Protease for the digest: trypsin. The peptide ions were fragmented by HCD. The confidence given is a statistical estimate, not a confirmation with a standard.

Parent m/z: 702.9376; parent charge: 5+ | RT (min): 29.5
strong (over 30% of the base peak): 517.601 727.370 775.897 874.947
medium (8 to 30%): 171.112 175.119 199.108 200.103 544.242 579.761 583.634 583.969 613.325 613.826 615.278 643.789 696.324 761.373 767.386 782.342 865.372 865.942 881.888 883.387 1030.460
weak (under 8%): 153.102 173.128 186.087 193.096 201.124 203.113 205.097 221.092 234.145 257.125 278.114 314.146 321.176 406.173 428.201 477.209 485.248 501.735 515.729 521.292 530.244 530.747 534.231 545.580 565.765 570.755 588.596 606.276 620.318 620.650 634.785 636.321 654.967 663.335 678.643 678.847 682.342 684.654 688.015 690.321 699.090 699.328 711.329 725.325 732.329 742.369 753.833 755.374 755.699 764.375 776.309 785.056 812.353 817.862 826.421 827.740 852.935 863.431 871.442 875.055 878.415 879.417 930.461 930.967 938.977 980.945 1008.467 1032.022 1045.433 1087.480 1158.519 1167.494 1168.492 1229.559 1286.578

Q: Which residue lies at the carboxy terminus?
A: Arginine, i.e. R.

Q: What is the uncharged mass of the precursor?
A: 3509.652 Da = 5 × (m/z − 1.00728).

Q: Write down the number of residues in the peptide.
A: Number of residues: 35.

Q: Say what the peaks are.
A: 175.119 is y1; 871.442 is y7; 613.325 is y10^2; 678.847 is y11^2; 727.370 is y12^2; 485.248 is y12^3; 775.897 is y13^2; 517.601 is y13^3; 826.421 is y14^2; 874.947 is y15^2; 583.634 is y15^3; 938.977 is y16^2; 688.015 is y19^3; 742.369 is y20^3; 761.373 is y21^3; 785.056 is y22^3; 827.740 is y24^3; 201.124 is b2; 725.325 is b8; 812.353 is b9; 883.387 is b10; 1030.460 is b11; 515.729 is b11^2; 1087.480 is b12; 544.242 is b12^2; 1158.519 is b13; 579.761 is b13^2; 1229.559 is b14; 615.278 is b14^2; 1286.578 is b15; 643.789 is b15^2; 753.833 is b17^2; 782.342 is b18^2; 817.862 is b19^2; 881.888 is b20^2; 980.945 is b22^2; 767.386 is y13-17^2; 865.942 is y15-18^2; 930.461 is y16-17^2; 865.372 is b10-18; 570.755 is b13-18^2; 606.276 is b14-18^2; 634.785 is b15-18^2; 173.128 is a2; 699.328 is parent-18^5; 878.415 is parent^4; 171.112 is internal-PT-28; 186.087 is internal-GGA; 193.096 is internal-GY-28; 199.108 is internal-PT; 200.103 is internal-AQ; 205.097 is internal-FG; 221.092 is internal-GY; 257.125 is internal-GAQ; 278.114 is internal-GYG; 314.146 is internal-GGAQ; 583.969 is y15^3 isotope; 613.826 is y10^2 isotope; 930.967 is y16-17^2 isotope

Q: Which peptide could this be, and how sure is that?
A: LSSAHN[Deamidated]GGSAFGAAGYGGAQPTPPMPTRPVSFHER, highly likely, 90%

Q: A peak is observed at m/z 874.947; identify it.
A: The identity of the m/z 874.947 peak is y15^2: the last 15 residues (PTPPMPTRPVSFHER), charge 2+.

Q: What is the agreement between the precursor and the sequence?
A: The computed m/z is 702.9380; the error is therefore -0.5 ppm.